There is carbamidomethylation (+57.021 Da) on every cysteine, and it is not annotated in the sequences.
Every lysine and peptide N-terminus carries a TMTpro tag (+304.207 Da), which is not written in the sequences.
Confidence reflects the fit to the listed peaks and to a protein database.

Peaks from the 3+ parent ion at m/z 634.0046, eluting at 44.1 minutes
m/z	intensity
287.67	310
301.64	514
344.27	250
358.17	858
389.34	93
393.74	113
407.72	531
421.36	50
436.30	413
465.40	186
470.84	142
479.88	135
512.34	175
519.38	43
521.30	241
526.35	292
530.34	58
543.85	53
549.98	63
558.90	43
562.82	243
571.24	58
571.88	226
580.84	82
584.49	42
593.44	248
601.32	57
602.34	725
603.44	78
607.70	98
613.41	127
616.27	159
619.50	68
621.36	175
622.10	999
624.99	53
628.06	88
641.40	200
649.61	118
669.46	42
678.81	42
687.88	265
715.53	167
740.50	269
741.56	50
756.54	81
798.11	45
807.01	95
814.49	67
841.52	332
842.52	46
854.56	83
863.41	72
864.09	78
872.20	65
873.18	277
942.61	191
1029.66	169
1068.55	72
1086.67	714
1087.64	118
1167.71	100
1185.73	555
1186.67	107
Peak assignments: y3+ at 389.34; y4+ at 526.35; y5+ at 641.40; y6+ at 740.50; y7+ at 841.52; y7++ at 421.36; y8+ at 942.61; y9+ at 1029.66; y9+++ at 344.27; y10+ at 1086.67; y10++ at 543.85; y11+ at 1185.73; y11++ at 593.44; b1+ at 465.40; b2+ at 602.34; b2++ at 301.64; b3+ at 715.53; b3++ at 358.17; b4+ at 814.49; b4++ at 407.72; b5++ at 436.30; b6++ at 479.88; b7++ at 530.34; b8++ at 580.84; b10++ at 687.88; b11++ at 756.54; b12++ at 807.01; b13++ at 863.41; y11-H2O+ at 1167.71; b8-H2O++ at 571.88; b12-H2O++ at 798.11; b13-H2O++ or b5-NH3+ at 854.56; prec-H2O+++ at 628.06; b2+ 13C at 603.44; y6+ 13C at 741.56; y7+ 13C at 842.52; y10+ 13C at 1087.64; y11+ 13C at 1186.67
Sequence: CHIVGSTTVDHTLR (confidence 99%)
Chemical formula: C74[13C]7H135N23[15N]2O25S; Theoretical neutral mass: 1898.9957 Da; Error: -2.0 ppm; Matched intensity: 69%; Bond coverage: 13 of 13; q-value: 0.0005; Protein: Cysteine synthase (DEJ46_05615, A0A5P2AKC1); Protein positions: 76-89; Residues whose order the peaks leave open: none

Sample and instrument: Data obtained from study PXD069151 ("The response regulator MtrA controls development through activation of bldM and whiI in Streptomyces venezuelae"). Source species: Streptomyces venezuelae. The study asks how the response regulator MtrA controls development in Streptomyces venezuelae, whose deletion mutant is bald on R2YE but sporulates on MYM agar. Wild-type and mtrA deletion strains were grown on MYM or R2YE (without glucose) agar and compared by TMT-multiplexed proteomics. Sample conditions: strain: NRRL B-65442; material: mycelium from agar colonies; time: 5 days; mixed channels: wild type and mtrA deletion, each on MYM agar and R2YE agar; genome: NZ_CP018074.1. Protein cleavage by trypsin. Instrument and fragmentation method: Orbitrap Eclipse, CID. Expect fragment mass errors of up to 0.5 m/z.